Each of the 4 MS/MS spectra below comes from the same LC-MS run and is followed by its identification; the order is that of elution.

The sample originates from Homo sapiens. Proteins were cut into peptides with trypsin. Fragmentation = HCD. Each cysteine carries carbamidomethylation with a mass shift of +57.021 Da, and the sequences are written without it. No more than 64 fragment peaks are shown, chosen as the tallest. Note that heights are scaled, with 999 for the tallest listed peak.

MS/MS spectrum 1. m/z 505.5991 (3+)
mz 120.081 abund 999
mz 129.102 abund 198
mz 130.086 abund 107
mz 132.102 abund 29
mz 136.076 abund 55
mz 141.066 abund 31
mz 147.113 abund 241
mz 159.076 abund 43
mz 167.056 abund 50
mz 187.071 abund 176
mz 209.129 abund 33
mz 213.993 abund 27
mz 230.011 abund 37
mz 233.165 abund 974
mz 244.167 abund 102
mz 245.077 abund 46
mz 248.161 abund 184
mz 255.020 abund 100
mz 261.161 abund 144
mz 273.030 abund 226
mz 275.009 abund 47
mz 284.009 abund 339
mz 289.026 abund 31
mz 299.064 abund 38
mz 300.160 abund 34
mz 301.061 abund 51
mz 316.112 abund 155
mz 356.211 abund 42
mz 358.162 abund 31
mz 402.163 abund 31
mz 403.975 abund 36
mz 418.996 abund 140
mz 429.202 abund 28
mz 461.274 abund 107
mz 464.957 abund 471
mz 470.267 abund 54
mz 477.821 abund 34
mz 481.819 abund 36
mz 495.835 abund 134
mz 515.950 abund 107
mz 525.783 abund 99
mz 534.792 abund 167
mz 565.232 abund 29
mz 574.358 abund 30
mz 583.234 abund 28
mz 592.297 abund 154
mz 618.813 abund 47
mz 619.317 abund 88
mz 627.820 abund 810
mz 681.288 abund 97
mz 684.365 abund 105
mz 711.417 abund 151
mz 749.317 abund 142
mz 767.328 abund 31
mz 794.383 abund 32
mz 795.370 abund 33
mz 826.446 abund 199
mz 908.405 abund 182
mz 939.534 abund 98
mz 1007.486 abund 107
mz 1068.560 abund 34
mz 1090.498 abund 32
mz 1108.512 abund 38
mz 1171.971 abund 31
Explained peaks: y1 +K (147.113), y2 +T (248.161), y4 +NV (461.274), y5 +L (574.358), y6 +H (711.417), y6²⁺ (356.211), y7 +D (826.446), y8 +L (939.534), y8²⁺ (470.267), y9 +Q(deam) (1068.560), y9²⁺ (534.792), y10²⁺ +D (592.297), y11²⁺ +A (627.820), y12²⁺ +I (684.365), b2 +FI (261.161), y1-H2O (129.102), y1-NH3 (130.086), y9-H2O²⁺ (525.783), y11-H2O²⁺ (618.813), y11-NH3²⁺ (619.317), a2 (233.165), internal AD-CO (159.076), internal AD (187.071), internal DQ(deam) (245.077), internal ADQ(deam) (316.112), internal DQ(deam)L (358.162), internal IADQ(deam) (429.202), imm(F) (120.081)
First choice: FIADQ(deam)LDHLNVTK, confident
Elemental formula: C68H107N17O22; Monoisotopic mass: 1513.7777 Da; Protein's organism: Homo sapiens; Precursor neutral mass: 1513.775 Da; Order not shown by the fragments: N10-V11

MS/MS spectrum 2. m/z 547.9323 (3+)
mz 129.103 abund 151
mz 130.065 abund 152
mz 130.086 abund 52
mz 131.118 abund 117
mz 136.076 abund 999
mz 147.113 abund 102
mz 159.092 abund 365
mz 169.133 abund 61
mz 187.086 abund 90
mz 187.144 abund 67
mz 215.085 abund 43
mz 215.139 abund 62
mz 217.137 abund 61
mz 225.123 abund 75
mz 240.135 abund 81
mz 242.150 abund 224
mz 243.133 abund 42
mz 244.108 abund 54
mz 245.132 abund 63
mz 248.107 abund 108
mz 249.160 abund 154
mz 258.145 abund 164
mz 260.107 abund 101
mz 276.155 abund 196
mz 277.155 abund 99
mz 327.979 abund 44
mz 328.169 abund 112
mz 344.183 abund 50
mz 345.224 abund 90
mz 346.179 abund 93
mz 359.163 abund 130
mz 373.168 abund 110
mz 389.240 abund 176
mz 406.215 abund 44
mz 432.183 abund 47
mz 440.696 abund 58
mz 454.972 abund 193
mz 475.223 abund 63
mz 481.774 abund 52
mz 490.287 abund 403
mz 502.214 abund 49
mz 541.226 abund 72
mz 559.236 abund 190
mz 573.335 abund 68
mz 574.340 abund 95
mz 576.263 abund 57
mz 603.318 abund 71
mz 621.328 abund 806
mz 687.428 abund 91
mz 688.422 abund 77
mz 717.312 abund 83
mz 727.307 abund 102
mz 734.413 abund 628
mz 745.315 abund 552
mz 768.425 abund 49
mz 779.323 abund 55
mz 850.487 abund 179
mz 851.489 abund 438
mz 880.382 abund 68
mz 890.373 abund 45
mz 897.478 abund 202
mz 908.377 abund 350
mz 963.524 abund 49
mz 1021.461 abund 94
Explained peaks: y1 +K (147.113), y2 +E (276.155), y3 +L (389.240), y4 +T (490.287), y5 +M (621.328), y6 +L (734.413), y7 +Y (897.478), b2 +KE (258.145), b3 +D (373.168), b4 +E (502.214), b5 +G (559.236), b6 +W (745.315), b7 +Y (908.377), b8 +L (1021.461), y1-H2O (129.103), y1-NH3 (130.086), y5-H2O (603.318), b2-H2O (240.135), b5-H2O (541.226), b6-H2O (727.307), b7-H2O (890.373), a7 (880.382), internal TL-CO (187.144), internal TL (215.139), internal LM-CO (217.137), internal LE-H2O (225.123), internal LE (243.133), internal GW (244.108), internal LM (245.132), internal YL-CO (249.160), internal YL (277.155), internal LMT-H2O (328.169), internal TLE (344.183), internal LMT (346.179), internal MTLE (475.223), imm(Y) (136.076), imm(W) (159.092)
First choice: KEDEGWYLMTLEK, confident
Elemental formula: C74H112N16O24S; Monoisotopic mass: 1640.7756 Da; Protein's organism: Homo sapiens; Precursor neutral mass: 1640.775 Da; Order not shown by the fragments: K1-E2

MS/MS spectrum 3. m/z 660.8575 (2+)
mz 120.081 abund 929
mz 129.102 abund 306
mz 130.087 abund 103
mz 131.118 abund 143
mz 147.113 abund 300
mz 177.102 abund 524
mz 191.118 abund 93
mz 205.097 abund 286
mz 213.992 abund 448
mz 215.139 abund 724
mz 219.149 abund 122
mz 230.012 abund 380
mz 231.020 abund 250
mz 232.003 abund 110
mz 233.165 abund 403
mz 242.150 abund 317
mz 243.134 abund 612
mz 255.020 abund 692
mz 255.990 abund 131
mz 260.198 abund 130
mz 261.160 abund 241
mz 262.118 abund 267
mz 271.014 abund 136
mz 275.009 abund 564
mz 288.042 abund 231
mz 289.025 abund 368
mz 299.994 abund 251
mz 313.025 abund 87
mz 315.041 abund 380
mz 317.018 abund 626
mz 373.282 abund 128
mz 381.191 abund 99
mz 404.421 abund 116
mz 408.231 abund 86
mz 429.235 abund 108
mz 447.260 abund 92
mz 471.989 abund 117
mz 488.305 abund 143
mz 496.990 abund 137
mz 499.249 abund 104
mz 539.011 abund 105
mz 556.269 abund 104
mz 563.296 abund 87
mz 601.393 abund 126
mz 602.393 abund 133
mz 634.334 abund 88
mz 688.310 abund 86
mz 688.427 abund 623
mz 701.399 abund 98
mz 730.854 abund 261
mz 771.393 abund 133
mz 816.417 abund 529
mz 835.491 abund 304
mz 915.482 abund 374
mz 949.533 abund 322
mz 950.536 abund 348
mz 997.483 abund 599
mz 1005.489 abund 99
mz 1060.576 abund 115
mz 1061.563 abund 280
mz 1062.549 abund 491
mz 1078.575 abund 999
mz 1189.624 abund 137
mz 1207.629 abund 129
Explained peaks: y1 +K (147.113), y2 +L (260.198), y3 +L (373.282), y4 +D (488.305), y5 +L (601.393), y6 +S (688.427), y7 +F (835.491), y8 +N (949.533), y9 +E (1078.575), y10 +Q(deam) (1207.629), b2 +LQ(deam) (243.134), y1-H2O (129.102), y1-NH3 (130.087), y9-H2O (1060.576), y9-NH3 (1061.563), y10-H2O (1189.624), a2 (215.139), internal SLDL (429.235), imm(F) (120.081), y8 13C (950.536)
First choice: LQ(deam)ENFSLDLLK, confident
Elemental formula: C60H97N13O20; Monoisotopic mass: 1319.6973 Da; Protein's organism: Homo sapiens; Precursor neutral mass: 1319.700 Da; Order not shown by the fragments: none

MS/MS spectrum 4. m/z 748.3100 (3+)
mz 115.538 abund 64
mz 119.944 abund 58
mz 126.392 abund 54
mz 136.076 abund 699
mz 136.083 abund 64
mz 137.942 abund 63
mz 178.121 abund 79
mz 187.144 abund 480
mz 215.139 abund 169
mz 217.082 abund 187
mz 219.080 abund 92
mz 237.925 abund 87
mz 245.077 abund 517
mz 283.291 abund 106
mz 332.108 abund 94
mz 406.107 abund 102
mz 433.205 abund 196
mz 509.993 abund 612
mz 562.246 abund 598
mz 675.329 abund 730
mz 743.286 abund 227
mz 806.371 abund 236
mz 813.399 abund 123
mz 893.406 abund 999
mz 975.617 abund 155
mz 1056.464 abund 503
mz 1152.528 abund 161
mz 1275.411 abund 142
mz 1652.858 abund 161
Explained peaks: y3 +EER (433.205), y4 +E (562.246), y5 +L (675.329), y6 +M (806.371), y7 +S (893.406), y8 +Y (1056.464), b2 +DE (245.077), b3 +S (332.108), y9-NH3 (1152.528), a2 (217.082), internal SM (219.080), imm(Y) (136.076)
First choice: DESPEGSAADDLYSMLEEER, fairly confident
Elemental formula: C91H139N23O41S; Monoisotopic mass: 2241.9220 Da; Protein's organism: Homo sapiens; Precursor neutral mass: 2241.908 Da; Order not shown by the fragments: D1-E2, P4-L12, E18-R20